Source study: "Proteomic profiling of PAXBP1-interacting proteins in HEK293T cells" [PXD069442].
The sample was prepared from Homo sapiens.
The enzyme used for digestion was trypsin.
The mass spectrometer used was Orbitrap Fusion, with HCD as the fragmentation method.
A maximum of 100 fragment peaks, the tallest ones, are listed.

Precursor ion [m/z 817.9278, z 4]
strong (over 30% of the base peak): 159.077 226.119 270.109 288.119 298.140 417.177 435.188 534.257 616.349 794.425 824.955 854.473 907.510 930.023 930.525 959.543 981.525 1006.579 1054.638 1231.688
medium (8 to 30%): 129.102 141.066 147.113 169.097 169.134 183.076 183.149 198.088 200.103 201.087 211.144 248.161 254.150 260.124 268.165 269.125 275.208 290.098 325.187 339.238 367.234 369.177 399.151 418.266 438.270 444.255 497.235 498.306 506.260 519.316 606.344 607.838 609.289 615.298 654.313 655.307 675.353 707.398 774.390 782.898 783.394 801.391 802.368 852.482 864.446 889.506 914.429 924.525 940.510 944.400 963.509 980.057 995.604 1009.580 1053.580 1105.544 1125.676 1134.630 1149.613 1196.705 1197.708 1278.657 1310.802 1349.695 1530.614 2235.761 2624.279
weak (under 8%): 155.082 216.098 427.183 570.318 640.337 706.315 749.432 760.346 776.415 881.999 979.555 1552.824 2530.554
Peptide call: LGPVPSSTIEPAEAQSASSDLPQVLSTSTGLTK, 0.98
Elemental formula: C140H234N36O53; Calculated monoisotopic mass: 3267.6722 Da; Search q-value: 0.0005; Residues the ladder does not order: L1-P3, P5-I9, P11-A12, Q15-L21, G30-L31
Ion assignments:
- 794.425: y8
- 981.525: b10
- 907.510: y9
- 1231.688: y12
- 616.349: y12 2+
- 298.140: int(EPA)
- 1006.579: y10
- 367.234: b4
- 339.238: a4
- 1149.613: b12
- 1278.657: b13
- 325.187: int(PQV)
- 707.398: y7
- 615.298: int(PSSTIE)
- 129.102: y1-H2O
- 606.344: y6
- 1349.695: b14
- 290.098: int(SSD)
- 852.482: b9
- 519.316: y5
- 497.235: int(PAEAQ)
- 268.165: b3
- 963.509: b10-H2O
- 1134.630: y11
- 248.161: y2
- 607.838: y12-NH3 2+
- 147.113: y1
- 418.266: y4
- 438.270: int(LPQV)
- 369.177: int(PAEA)
- 889.506: y9-H2O
- 254.150: int(GPV)
- 776.415: y8-H2O
- 427.183: int(EPAE)